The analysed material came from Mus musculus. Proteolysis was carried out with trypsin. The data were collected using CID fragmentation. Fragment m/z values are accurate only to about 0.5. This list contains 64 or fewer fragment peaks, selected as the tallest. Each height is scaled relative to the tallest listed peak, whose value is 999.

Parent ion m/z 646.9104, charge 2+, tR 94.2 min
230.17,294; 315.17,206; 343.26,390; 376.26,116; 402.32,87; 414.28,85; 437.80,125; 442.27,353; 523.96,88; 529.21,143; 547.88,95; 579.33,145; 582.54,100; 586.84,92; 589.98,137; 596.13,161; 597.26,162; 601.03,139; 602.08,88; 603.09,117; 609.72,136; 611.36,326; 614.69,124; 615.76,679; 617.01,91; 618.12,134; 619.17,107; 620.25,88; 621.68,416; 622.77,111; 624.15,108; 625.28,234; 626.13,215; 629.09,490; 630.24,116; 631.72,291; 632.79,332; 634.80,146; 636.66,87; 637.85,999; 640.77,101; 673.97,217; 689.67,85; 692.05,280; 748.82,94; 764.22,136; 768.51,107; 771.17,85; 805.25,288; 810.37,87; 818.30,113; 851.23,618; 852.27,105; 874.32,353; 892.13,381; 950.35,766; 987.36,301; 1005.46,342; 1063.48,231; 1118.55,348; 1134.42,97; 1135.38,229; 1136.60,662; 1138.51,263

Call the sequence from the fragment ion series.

With a charge of 2+, the precursor at m/z 646.9104 amounts to 1291.806 Da as a neutral molecule.

The y-ion series, read from the C-terminus, with a start of 19.018 (water plus a proton):
y? 601.03: +582.01 = a gap, not read here
y? 764.22: +163.19 = Y
y? 851.23: +87.01 = S
y? 950.35: +99.12 = V
Delta mass, final y ion to intact peptide (MH+): 342.46 = L/I with the terminal +229.16

Stepping through the b ions from the N-terminus, beginning from a proton (1.007):
b1 343.26: +342.25 = L/I with the terminal +229.16
b2 442.27: +99.01 = V
b3 529.21: +86.94 = S
b4 692.05: +162.84 = Y
b5 805.25: +113.20 = L/I
b6 892.13: +86.88 = S
b7 1005.46: +113.33 = L/I
b8 1118.55: +113.09 = L/I
Beyond the last b ion, up to the whole peptide (MH+, less water): 156.25 = R

The sequence assigned to this spectrum is [TMT6plex]-LVSYLSLLR, and its computed mass is 1291.807 Da. Telling L from I takes more than these masses.

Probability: 0.99
Peak identities: 315.17 a1; 343.26 b1; 414.28 a2; 442.27 b2; 529.21 b3; 601.03 y5; 637.85 parent-H2O²⁺; 692.05 b4; 764.22 y6; 805.25 b5; 851.23 y7; 852.27 y7 iso1; 874.32 b6-H2O; 892.13 b6; 950.35 y8; 987.36 b7-H2O; 1005.46 b7; 1118.55 b8